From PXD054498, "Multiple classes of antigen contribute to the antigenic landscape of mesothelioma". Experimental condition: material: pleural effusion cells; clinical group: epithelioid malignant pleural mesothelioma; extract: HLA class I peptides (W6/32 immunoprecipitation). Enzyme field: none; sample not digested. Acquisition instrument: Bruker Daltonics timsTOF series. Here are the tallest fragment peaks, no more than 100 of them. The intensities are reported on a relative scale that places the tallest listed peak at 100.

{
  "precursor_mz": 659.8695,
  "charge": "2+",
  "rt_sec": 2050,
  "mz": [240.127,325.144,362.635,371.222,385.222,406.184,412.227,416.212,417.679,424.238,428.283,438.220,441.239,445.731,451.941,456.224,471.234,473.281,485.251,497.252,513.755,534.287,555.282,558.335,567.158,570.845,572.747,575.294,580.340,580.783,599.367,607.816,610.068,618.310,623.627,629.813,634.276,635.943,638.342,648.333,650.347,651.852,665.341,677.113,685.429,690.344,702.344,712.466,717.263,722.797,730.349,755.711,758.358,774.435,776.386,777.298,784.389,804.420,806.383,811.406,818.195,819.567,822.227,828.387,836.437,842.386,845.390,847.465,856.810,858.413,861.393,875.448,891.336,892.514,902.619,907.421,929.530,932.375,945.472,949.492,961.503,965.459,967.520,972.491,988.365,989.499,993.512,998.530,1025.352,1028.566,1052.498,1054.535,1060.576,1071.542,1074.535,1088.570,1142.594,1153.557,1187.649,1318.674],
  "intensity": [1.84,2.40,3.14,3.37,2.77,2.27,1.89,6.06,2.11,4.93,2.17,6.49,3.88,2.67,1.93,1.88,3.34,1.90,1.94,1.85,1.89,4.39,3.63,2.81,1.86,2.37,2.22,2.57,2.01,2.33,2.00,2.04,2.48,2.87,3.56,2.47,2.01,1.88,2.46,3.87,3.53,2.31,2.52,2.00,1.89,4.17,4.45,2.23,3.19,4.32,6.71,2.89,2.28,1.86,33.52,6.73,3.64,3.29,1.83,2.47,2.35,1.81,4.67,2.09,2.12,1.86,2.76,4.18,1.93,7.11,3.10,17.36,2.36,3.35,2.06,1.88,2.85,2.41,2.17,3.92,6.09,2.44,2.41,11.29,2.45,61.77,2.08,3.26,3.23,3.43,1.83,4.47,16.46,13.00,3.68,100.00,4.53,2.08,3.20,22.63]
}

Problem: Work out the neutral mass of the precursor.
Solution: Computed: 1317.724 Da. Method: (m/z − 1.00728) × 2.

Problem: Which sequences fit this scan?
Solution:
1. KEIYNQVNVVL (confidence 99%)

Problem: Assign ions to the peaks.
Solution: 240.127 b2-H2O, 371.222 b3, 438.220 b7++, 441.239 QVNV internal, 534.287 b4, 648.333 b5, 758.358 b6-H2O, 776.386 b6, 847.465 a7, 858.413 b7-NH3, 875.448 b7, 961.503 a8, 972.491 b8-NH3, 989.499 b8, 1060.576 a9, 1071.542 b9-NH3, 1088.570 b9, 1187.649 b10